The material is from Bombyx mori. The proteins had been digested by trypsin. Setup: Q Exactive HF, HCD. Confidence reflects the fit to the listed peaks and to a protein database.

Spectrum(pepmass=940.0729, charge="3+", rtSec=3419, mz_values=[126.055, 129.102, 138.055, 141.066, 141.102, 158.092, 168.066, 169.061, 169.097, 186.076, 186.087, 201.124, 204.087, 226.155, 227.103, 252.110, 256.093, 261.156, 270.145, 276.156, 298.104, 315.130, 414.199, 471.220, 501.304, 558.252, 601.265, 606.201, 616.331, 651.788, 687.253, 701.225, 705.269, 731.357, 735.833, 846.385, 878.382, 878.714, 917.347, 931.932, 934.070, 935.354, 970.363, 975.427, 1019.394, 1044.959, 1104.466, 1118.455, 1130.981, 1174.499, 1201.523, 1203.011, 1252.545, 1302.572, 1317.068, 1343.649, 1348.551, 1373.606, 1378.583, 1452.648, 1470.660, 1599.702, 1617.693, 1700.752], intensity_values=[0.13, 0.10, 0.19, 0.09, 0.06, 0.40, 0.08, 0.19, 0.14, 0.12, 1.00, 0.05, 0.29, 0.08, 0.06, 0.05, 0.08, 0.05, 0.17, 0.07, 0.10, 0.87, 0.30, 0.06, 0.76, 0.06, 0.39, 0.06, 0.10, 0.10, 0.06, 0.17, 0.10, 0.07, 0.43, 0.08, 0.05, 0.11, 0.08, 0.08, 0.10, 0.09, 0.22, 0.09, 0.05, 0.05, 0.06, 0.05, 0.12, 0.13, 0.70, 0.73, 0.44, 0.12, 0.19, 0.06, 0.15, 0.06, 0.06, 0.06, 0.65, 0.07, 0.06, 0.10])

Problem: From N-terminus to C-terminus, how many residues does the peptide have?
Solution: 27 residues long.

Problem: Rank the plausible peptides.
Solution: NAEVGSGDSSDVTEPATPEEDDDPKEK (firm, 99%)

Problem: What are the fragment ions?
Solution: 129.102 = y1-H2O | 141.102 = internal PA-CO | 158.092 = a2 | 169.061 = b2-NH3 | 169.097 = internal PA | 186.087 = b2 | 201.124 = internal VT | 226.155 = internal PK | 227.103 = internal EP | 270.145 = internal PAT | 276.156 = y2 | 298.104 = b3-NH3 | 315.130 = b3 | 414.199 = b4 | 471.220 = b5 | 501.304 = y4 | 558.252 = b6 | 601.265 = y10²⁺ | 616.331 = y5 | 651.788 = y11²⁺ | 701.225 = internal PEEDDD | 731.357 = y6 | 735.833 = y13²⁺ | 846.385 = y7 | 878.382 = y25³⁺ | 878.714 = y25³⁺ 13C | 934.070 = prec-H2O³⁺ | 975.427 = y8 | 1019.394 = b11 | 1044.959 = y19²⁺ | 1104.466 = y9 | 1118.455 = b12 | 1130.981 = y21²⁺ | 1174.499 = y22²⁺ | 1201.523 = y10 | 1203.011 = y23²⁺ | 1252.545 = y24²⁺ | 1302.572 = y11 | 1317.068 = y25²⁺ | 1348.551 = b14 | 1373.606 = y12 | 1452.648 = y13-H2O | 1470.660 = y13 | 1599.702 = y14 | 1617.693 = b17 | 1700.752 = y15